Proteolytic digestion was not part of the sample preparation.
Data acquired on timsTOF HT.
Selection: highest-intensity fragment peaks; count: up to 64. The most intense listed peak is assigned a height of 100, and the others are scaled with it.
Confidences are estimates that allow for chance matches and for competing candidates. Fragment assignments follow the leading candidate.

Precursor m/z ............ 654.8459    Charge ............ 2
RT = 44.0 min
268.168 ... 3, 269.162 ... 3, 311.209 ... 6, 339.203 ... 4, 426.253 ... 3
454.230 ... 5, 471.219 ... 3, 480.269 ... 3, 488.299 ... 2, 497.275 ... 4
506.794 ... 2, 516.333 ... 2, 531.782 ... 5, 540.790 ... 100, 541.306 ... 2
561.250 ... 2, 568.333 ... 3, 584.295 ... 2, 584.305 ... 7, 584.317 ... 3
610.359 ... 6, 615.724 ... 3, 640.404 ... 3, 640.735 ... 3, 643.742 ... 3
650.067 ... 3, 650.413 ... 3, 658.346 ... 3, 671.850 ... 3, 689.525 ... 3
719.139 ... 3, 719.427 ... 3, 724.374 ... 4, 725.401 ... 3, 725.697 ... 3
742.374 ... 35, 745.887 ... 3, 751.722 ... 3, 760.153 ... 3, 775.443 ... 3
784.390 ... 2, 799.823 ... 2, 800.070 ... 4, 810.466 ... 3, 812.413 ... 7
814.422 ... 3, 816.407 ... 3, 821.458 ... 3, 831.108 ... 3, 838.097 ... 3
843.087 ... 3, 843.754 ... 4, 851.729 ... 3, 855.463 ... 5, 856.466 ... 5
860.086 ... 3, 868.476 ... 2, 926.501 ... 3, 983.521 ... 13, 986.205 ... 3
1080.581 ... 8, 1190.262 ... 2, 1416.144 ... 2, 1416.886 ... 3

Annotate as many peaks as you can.
y2 +LH at 269.162, y4 +SD at 471.219, y5 +L at 584.305, y7 +SA at 742.374, y8 +L at 855.463, y9 +A at 926.501, y10 +G at 983.521, y11 +P at 1080.581, y11++ at 540.790, b5 at 454.230, y7-H2O at 724.374, y11-H2O++ at 531.782, LPG internal at 268.168, LPGA internal at 339.203, PGALSA internal at 497.275, y8 isotope at 856.466

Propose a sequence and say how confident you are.
DLPGALSALSDLH [99%]